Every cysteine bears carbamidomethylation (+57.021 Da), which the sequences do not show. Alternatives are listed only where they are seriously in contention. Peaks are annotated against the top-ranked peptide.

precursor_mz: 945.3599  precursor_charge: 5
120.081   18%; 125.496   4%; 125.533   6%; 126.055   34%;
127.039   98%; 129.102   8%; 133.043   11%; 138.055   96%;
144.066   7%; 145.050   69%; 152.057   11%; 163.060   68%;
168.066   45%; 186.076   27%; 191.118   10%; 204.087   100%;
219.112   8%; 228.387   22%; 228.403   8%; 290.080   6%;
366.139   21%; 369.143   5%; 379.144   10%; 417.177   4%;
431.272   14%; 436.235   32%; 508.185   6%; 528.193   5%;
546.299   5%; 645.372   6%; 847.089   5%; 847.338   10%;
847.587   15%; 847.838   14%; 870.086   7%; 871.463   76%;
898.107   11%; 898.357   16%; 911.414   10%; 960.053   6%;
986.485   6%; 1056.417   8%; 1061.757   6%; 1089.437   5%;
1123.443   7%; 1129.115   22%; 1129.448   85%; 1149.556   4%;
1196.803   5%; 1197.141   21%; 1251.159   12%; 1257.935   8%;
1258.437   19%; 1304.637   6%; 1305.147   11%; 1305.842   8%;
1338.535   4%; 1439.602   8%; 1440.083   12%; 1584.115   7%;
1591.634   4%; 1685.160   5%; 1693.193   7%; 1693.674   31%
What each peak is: ox HexNAc = 204.087, ox HexNAc fragment = 138.055, y7 = 871.463, ox HexNAc-2H2O = 168.066, y7++ = 436.235, ox HexNAc-H2O = 186.076, Y1+++ = 1129.115, Y2+++ 13C = 1197.141, ox HexHexNAc = 366.139, immonium F = 120.081, Y1++++ 13C2 = 847.587, y3 = 431.272, Y1++++ 13C3 = 847.838, immonium C(cam) = 133.043, b3 = 379.144, a2 = 191.118, Y1++++ 13C = 847.338, b2 = 219.112, ox HexNAc fragment = 144.066, y5 = 645.372, int(CE) = 290.080, b4 = 508.185, y8 = 986.485, y4 = 546.299, Y2+++ = 1196.803, ox Hex2HexNAc = 528.193, Y1++++ = 847.089, y9 = 1149.556, Y0++ = 1591.634
Suggested sequence: FACEPCNCHN[Glycan:HexNAc2Hex7]HSTECEYDPEVDKQR
How sure: high, 90%
Theoretical neutral mass: 4721.7668 Da
Precursor mass error: -0.8 ppm
Cleavages seen: 9 of 24
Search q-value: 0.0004
Protein match: Laminin subunit alpha isoform X1 (LOC118263853, A0A9R0F4E5)
Position in protein: 323-347
Taxon: Spodoptera frugiperda
Observed mass: 4721.763 Da

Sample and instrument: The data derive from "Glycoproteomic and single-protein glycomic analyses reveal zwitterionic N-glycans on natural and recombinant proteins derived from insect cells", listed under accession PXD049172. The study's record names Spodoptera frugiperda and Trichoplusia ni. The sample: strain: Sf9; material: whole cell lysate; medium: IPL-41 medium without additives; time: 4 days; extract: tryptic glycopeptides, IP-HILIC enriched; fraction: IP-HILIC fraction 39. Protein digestion was performed with trypsin. Spectra from Orbitrap Exploris 480.